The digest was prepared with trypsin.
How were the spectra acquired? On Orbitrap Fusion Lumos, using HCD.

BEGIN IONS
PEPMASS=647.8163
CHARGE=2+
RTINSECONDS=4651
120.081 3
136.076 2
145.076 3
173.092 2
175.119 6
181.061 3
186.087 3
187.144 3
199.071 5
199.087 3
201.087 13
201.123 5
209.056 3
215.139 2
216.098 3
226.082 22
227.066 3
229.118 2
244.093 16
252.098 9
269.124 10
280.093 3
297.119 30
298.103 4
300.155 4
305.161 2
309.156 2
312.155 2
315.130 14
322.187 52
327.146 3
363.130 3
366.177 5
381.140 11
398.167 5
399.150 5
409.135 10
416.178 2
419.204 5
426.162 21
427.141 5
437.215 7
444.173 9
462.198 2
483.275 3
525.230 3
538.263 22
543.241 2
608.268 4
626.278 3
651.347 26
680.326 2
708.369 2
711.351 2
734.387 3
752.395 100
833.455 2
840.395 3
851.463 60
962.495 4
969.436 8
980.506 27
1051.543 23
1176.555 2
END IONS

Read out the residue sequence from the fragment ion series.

Precursor: m/z 647.8163; charge: 2+; neutral mass: 1293.618 Da.

The y-ion series, read from the C-terminus, with a start of 19.018 (water plus a proton):
y1 175.119: +156.101 = R
y2 322.187: +147.068 = F
y3 437.215: +115.028 = D
y4 538.263: +101.048 = T
y5 651.347: +113.084 = L/I
y6 752.395: +101.048 = T
y7 851.463: +99.068 = V
y8 980.506: +129.043 = E
y9 1051.543: +71.037 = A
Spacing between the final y ion and MH+: 243.08 = a gap that fits D + Q, or E + N, or G + W (order open)

Here is the b series, read from the N-terminus and starting from a proton (1.007):
b2 244.093: +243.086 = a gap that fits D + Q, or E + N, or G + W (order open)
b3 315.130: +71.037 = A
b4 444.173: +129.043 = E
b5 543.241: +99.068 = V

Sequence with mass gaps: <gap 243.086>AEVTLTDFR. Leu and Ile weigh the same, so both are written L.

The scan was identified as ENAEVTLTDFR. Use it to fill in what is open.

EN weighs 243.086, for the gap of 243.086.
The whole peptide comes to 1293.620 Da, against 1293.618 measured.

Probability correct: 99%
Peak assignments: 120.081: immonium F, 173.092: internal AE-CO, 175.119: y1, 186.087: internal NA, 187.144: internal TL-CO, 201.087: internal AE, 201.123: internal VT, 215.139: internal TL, 216.098: a2, 226.082: b2-H2O, 227.066: b2-NH3, 229.118: internal EV, 244.093: b2, 297.119: b3-H2O, 298.103: b3-NH3, 300.155: internal AEV, 305.161: y2-NH3, 315.130: b3, 322.187: y2, 416.178: a4, 419.204: y3-H2O, 426.162: b4-H2O, 437.215: y3, 444.173: b4, 525.230: b5-H2O, 538.263: y4, 543.241: b5, 626.278: b6-H2O, 651.347: y5, 734.387: y6-H2O, 752.395: y6, 833.455: y7-H2O, 851.463: y7, 962.495: y8-H2O, 980.506: y8, 1051.543: y9